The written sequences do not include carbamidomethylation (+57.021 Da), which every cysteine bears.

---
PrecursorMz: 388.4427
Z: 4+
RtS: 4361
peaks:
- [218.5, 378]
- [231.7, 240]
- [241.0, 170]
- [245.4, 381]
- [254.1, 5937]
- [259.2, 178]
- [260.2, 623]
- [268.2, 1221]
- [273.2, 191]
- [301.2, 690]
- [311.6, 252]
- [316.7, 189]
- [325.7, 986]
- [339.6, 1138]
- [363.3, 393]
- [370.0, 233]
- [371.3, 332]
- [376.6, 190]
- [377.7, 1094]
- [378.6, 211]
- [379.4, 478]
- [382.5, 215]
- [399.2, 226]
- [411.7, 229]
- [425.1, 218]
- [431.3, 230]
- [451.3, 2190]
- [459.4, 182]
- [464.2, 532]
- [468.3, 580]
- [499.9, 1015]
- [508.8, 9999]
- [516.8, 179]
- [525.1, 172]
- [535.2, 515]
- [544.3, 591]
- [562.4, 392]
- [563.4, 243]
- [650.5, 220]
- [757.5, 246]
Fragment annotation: 260.2 [y2+], 268.2 [b5++], 301.2 [b3+], 325.7 [b6++], 339.6 [y8+++], 377.7 [y6++], 399.2 [b7++], 451.3 [y7++], 464.2 [b4+], 499.9 [y8-H2O++], 508.8 [y8++], 535.2 [b5+], 544.3 [y9++], 650.5 [b6+]
Candidate peptides:
#1 GKDYADFLHEDLK, probability 0.99
Monoisotopic mass: 1549.7413 Da | Error: +0.3 ppm | Bonds covered: 6 of 12 | Protein: Small ribosomal subunit protein uS3 (rpsC, P21465) | Residues: 25-37 | Taxon: Bacillus subtilis | Measured neutral mass: 1549.742 Da | Cleavage: one end was not made by the enzyme

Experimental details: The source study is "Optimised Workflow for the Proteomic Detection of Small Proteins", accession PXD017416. The sample was taken from Bacillus subtilis subsp. subtilis str. 168. The sample: strain: 168 trp+; material: cells; extract: trypsin digest; method: LTQ Orbitrap Elite, CID. Protease: trypsin. Fragmentation was carried out by CID. Fragment tolerance: 0.5 m/z.